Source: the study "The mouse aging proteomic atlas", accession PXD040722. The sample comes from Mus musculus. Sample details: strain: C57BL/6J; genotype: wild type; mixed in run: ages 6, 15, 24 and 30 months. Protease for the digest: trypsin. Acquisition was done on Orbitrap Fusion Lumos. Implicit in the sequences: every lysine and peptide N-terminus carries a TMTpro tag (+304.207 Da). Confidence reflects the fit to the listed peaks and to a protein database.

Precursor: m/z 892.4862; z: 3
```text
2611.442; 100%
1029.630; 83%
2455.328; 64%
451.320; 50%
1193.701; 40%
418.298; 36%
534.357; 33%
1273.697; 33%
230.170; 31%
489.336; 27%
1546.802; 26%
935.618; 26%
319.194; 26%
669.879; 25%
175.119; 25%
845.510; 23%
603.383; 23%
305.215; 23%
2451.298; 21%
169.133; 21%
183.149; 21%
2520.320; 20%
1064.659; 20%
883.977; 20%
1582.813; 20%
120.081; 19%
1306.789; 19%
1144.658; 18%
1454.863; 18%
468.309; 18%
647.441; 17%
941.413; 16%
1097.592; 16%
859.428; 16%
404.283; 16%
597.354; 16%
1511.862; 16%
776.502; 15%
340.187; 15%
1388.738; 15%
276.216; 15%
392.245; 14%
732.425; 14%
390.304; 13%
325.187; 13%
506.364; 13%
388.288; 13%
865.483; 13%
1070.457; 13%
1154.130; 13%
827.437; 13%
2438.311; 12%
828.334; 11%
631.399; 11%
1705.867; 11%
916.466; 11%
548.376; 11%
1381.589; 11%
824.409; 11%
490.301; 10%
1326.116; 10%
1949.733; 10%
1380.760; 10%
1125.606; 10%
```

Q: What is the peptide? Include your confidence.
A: SM[Oxidation]KGTGTDEDALIEILTTR 99%

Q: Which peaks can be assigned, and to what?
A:
1029.630 y9
1273.697 y11
1546.802 y14
175.119 y1
845.510 y7
603.383 y5
305.215 cleaved tag
1582.813 b10-CH4SO
1144.658 y10
859.428 b11 2+
1388.738 y12
392.245 b1
732.425 y6
490.301 y4

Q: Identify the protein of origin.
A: Annexin A3 (Anxa3, O35639), residues 102 to 120.

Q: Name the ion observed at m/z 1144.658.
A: The ion y10 accounts for m/z 1144.658: the last 10 residues (DALIEILTTR), charge 1+.

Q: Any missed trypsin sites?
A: Cleavage did not occur after K3; the total is 1.